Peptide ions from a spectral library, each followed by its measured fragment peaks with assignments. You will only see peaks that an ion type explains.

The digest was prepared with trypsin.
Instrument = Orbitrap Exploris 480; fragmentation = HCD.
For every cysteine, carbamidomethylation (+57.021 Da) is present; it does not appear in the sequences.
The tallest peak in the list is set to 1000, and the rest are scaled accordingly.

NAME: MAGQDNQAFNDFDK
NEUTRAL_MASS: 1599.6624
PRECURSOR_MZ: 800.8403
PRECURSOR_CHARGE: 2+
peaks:
(101.071 190) Q immonium
(104.053 279) M immonium
(120.081 97) F immonium
(129.066 78) internal AG
(129.102 265) y1-H2O+
(130.086 77) y1-NH3+
(147.113 252) y1+
(175.090 567) a2+
(186.087 637) internal GQ
(203.085 592) b2+
(257.124 141) internal AGQ
(260.106 159) b3+
(262.139 304) y2+
(301.113 152) internal GQD
(372.153 82) internal AGQD
(388.164 167) b4+
(409.208 350) y3+
(486.195 71) internal QDNQ
(503.192 156) b5+
(524.235 324) y4+
(600.210 92) b6-NH3+
(617.238 89) b6+
(638.277 589) y5+
(691.287 127) y12-NH3++
(728.265 121) b7-NH3+
(745.297 117) b7+
(785.345 855) y6+
(856.382 1000) y7+
(967.419 223) y8-NH3+
(984.445 291) y8+
(1081.464 83) y9-NH3+
(1098.488 499) y9+
(1196.477 151) y10-NH3+
(1213.512 801) y10+
(1398.592 410) y12+
//
P(correct): 99%

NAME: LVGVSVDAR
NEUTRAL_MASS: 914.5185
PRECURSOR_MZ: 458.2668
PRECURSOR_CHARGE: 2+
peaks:
(175.119 423) y1+
(185.165 788) a2+
(213.159 287) b2+
(246.155 238) y2+
(270.181 111) b3+
(547.284 238) y5+
(703.372 1000) y7+
(802.446 179) y8+
//
P(correct): 98%

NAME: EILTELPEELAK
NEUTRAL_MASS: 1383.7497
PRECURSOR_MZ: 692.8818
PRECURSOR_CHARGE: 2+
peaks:
(102.055 54) a1+
(129.102 74) y1-H2O+
(130.087 32) y1-NH3+
(147.113 100) y1+
(213.087 66) internal TE-H2O
(215.139 951) a2+
(218.151 67) y2+
(225.123 103) b2-H2O+
(227.175 34) internal IL
(231.097 112) internal TE
(243.134 600) b2+
(326.170 101) internal LTE-H2O
(331.235 48) y3+
(338.209 75) b3-H2O+
(344.182 128) internal LTE
(356.146 64) internal PEE
(356.218 108) b3+
(439.255 155) b4-H2O+
(457.264 89) b4+
(460.276 59) y4+
(469.230 84) internal ELPE
(540.266 52) internal PEELA
(562.813 35) y10-H2O++
(568.299 113) b5-H2O+
(586.312 39) b5+
(686.371 1000) y6+
(799.456 447) y7+
(910.487 55) y8-H2O+
(911.469 34) y8-NH3+
(928.497 446) y8+
(1029.547 691) y9+
(1142.629 446) y10+
//
P(correct): 99%

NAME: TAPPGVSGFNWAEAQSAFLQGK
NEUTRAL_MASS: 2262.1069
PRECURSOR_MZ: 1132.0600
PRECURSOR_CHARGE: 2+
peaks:
(120.081 51) F immonium
(204.134 80) y2+
(332.194 95) y3+
(351.204 65) internal PPGV
(445.278 57) y4+
(592.346 66) y5+
(716.357 70) y13-H2O++
(750.409 61) y7+
(949.509 56) y9+
(1037.509 51) y20-NH3++
(1046.021 1000) y20++
(1061.525 51) y10-NH3+
(1114.542 116) b11+
(1149.586 70) y11+
(1449.730 50) y13+
(1495.673 52) b15-H2O+
(1653.796 43) y15+
(1740.842 116) y16+
(1993.968 51) y19+
(1994.979 85) y19+ iso1
//
P(correct): 99%

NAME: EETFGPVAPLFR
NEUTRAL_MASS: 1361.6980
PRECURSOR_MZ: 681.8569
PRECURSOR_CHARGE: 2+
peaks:
(102.055 94) a1+
(120.081 646) F immonium
(175.119 147) y1+
(231.096 121) a2+
(241.081 102) b2-H2O+
(259.091 210) b2+
(268.164 132) internal PVA
(342.129 276) b3-H2O+
(360.139 146) b3+
(532.324 347) y4+
(546.219 65) b5-H2O+
(603.362 263) y5+
(702.436 69) y6+
(799.482 758) y7+
(856.503 1000) y8+
(1003.575 282) y9+
//
P(correct): 99%